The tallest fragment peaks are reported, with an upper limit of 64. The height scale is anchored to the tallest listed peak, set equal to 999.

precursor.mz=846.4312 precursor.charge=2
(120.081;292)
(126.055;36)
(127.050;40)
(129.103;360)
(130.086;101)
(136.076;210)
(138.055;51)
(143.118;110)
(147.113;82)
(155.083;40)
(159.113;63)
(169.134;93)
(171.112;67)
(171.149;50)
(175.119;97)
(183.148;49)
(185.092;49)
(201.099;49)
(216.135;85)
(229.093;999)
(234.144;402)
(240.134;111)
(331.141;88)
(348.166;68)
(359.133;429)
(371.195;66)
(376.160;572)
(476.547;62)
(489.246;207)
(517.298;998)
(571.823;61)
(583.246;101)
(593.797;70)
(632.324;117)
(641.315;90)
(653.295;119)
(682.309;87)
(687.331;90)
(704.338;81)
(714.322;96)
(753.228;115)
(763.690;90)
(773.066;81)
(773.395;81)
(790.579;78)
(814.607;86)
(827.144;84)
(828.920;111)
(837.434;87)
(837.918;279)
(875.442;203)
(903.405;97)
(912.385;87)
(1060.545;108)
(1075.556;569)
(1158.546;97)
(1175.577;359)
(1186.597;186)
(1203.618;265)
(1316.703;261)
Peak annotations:
| m/z | ion |
|---|---|
| 147.113 | y1 +K |
| 234.144 | y2 +S |
| 517.298 | y5 +PSV |
| 632.324 | y6 +D |
| 875.442 | y8 +KD |
| 1075.556 | y10 +SL |
| 1203.618 | y11 +Q |
| 1316.703 | y12 +I |
| 229.093 | b2 +[Carbamidomethyl]-NG |
| 376.160 | b3 +F |
| 489.246 | b4 +I |
| 704.338 | b6 +QS |
| 1060.545 | b9 +LKD |
| 1175.577 | b10 +D |
| 773.395 | b14 2+ |
| 129.103 | y1-H2O |
| 130.086 | y1-NH3 |
| 216.135 | y2-H2O |
| 1186.597 | y11-NH3 |
| 593.797 | y11-NH3 2+ |
| 359.133 | b3-NH3 |
| 1158.546 | b10-NH3 |
| 201.099 | a2 |
| 348.166 | a3 |
| 837.434 | precursor-H2O 2+ |
| 837.918 | precursor-NH3 2+ |
| 185.092 | internal PS |
| 371.195 | internal PSVS |
| 120.081 | immonium F |
What it could be:
* [Carbamidomethyl]-NGFIQSLKDDPSVSK (confidence 70%)
Precursor neutral mass: 1690.848 Da

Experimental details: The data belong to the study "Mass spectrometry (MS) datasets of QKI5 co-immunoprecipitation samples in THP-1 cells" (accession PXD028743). In terms of species, the sample is from Homo sapiens. The sample: strain: THP-1; material: nuclear lysate; treatment: anti-QKI5 immunoprecipitation. Protease for the digest: trypsin. Mass spectrometer: Q Exactive. Fragmentation method: HCD.